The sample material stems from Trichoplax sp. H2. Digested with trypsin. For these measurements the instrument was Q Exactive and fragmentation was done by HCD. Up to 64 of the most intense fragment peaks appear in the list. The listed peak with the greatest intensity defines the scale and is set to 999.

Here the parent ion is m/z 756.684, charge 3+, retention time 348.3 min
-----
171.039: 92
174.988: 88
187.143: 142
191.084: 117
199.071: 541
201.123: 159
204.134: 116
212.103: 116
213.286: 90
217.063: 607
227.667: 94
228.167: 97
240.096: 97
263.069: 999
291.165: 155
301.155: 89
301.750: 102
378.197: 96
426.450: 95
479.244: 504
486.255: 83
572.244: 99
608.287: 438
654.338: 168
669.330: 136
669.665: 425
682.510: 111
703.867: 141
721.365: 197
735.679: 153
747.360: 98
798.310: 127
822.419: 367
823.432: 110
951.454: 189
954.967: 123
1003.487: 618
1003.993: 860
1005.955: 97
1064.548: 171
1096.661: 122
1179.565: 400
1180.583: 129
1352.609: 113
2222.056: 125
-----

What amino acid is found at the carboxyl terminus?
Lysine, written K.

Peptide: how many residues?
20 residues in total.

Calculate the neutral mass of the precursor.
(m/z − 1.00728) × 3 = 2267.030 Da.

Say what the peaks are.
ion	m/z
b2-64	199.071
y2	204.134
PN internal	212.103
b2	263.069
y3	291.165
y4	378.197
y5	479.244
KDLE internal	486.255
y6	608.287
y12(2+)	654.338
y18(3+)	669.330
y13(2+)	703.867
y7	721.365
b7-64	798.310
y8	822.419
y9	951.454
y17(2+)	954.967
y18(2+)	1003.487
y18(2+)+i	1003.993
y10	1064.548
y11	1179.565

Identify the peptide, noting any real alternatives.
M[Oxidation]DPNC[Carbamidomethyl]VEVKDLETIETSSGK, very high